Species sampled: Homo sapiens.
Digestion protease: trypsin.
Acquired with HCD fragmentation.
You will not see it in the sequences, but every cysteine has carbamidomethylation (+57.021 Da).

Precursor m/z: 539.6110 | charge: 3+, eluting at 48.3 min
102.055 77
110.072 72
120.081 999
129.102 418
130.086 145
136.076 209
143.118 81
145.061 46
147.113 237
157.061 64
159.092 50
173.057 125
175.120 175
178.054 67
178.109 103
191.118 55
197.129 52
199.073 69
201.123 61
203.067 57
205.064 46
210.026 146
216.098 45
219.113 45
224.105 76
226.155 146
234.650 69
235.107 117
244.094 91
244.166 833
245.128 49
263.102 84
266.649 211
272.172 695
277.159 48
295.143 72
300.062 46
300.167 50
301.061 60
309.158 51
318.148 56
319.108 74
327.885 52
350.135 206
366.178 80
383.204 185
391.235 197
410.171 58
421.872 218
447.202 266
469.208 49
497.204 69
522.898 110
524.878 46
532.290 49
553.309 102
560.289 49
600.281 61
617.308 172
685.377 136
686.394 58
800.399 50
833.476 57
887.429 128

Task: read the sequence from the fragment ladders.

The uncharged mass of the precursor at m/z 539.6110 (3+) is 1615.811 Da.

y ions: C-terminus first, starting mass water plus a proton (19.018):
y1 147.113: +128.095 = K
y2 244.166: +97.053 = P
y3 391.235: +147.069 = F
y5 685.377: +294.142 = tentatively F + F
y6 800.399: +115.022 = D
y7 887.429: +87.030 = S
Between the last y ion and the whole peptide (MH+): 729.39 = a gap, not read here

b ions, from the N-terminus, starting at a proton (1.007):
b? 300.167: +299.160 = a gap that fits L/I + W (order open)
b? 447.202: +147.035 = M(+15.99)
b? 560.289: +113.087 = L/I
b? 617.308: +57.019 = G

b 617.308 plus y 887.429 differs from the neutral mass plus two protons by 113.09 = L/I

Sequence with mass gaps: [299.160 Da]M(+15.99)LGLSD[294.142 Da]FPK. Read L as L or I.

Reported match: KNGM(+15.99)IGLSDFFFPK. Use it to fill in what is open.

Gap 299.160 -> KNG (299.159)
Gap 294.142 -> FF (294.137)
The peptide's calculated mass is 1615.807 Da.

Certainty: 99%
Assignments:
y1 147.113
y2 244.166
y3 391.235
y5 685.377
y6 800.399
y7 887.429
b3 300.167
b4 447.202
b4^2 224.105
b5 560.289
b6 617.308
b6^2 309.158
y1-H2O 129.102
y1-NH3 130.086
y2-H2O 226.155
b4-CH4SO 383.204
b6-CH4SO 553.309
b6-NH3 600.281
a3 272.172
a5 532.290
internal LS 201.123
internal SD 203.067
internal GM(+15.99) 205.064
internal DF-CO 235.107
internal FP 245.128
internal DF 263.102
internal FF 295.143
internal GM(+15.99)I 318.148
internal NGM(+15.99) 319.108
internal SDF 350.135
internal DFF 410.171
internal SDFF 497.204
imm(F) 120.081